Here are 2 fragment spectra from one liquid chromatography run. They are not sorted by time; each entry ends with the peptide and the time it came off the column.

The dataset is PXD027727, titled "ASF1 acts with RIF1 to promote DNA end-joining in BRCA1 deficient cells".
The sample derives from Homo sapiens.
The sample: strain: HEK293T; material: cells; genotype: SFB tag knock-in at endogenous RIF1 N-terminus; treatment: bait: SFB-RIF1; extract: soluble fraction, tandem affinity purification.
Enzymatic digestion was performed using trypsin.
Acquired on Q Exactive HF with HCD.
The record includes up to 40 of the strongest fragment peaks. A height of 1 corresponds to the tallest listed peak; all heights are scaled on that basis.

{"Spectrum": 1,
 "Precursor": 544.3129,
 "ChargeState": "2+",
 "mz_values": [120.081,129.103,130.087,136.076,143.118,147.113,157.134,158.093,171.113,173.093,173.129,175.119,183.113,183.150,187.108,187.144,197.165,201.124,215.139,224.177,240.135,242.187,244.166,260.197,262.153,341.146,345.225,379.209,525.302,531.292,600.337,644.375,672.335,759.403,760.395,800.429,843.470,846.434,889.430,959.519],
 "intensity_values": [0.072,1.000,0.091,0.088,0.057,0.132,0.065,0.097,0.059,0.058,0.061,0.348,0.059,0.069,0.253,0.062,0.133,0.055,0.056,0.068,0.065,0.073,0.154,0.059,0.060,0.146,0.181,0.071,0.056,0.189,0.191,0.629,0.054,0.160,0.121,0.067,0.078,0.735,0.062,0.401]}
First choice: KLSDIGEGIR (confidence 99%)
Annotated peaks: y8 846.434 | y6 644.375 | y9 959.519 | y1 175.119 | y5 531.292 | y3 345.225 | y7 759.403 | y1-NH3 158.093 | b2 242.187 | b2-H2O 224.177 | LS-CO internal 173.129 | IG internal 171.113 | LS-H2O internal 183.113 | IG-CO internal 143.118 | LS internal 201.124
Elution time: 37.6 minutes

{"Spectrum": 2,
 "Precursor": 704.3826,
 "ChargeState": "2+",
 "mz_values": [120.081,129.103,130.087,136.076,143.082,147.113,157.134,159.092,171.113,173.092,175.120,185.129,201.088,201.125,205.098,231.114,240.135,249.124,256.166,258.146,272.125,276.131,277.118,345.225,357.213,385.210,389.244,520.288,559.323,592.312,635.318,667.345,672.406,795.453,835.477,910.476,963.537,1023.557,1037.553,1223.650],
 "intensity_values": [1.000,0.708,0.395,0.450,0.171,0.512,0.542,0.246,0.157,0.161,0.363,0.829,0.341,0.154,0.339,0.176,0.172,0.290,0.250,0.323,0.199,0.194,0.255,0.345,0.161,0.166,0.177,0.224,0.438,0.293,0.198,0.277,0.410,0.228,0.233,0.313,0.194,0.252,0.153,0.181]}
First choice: LAAELN[+0.9840]KFMLEK (confidence 99%)
Annotated peaks: Imm-F 120.081 | b2 185.129 | y1-H2O 129.103 | a2 157.134 | y1 147.113 | y1-NH3 130.087 | AE internal 201.088 | y2-H2O 258.146 | y7 910.476 | y5 667.345 | y8 1023.557 | b3 256.166 | y6 795.453 | y4 520.288 | AAE internal 272.125 | y10 1223.650 | y3 389.244 | AA internal 143.082 | b4 385.210 | AE-CO internal 173.092 | a4 357.213
Elution time: 63.3 minutes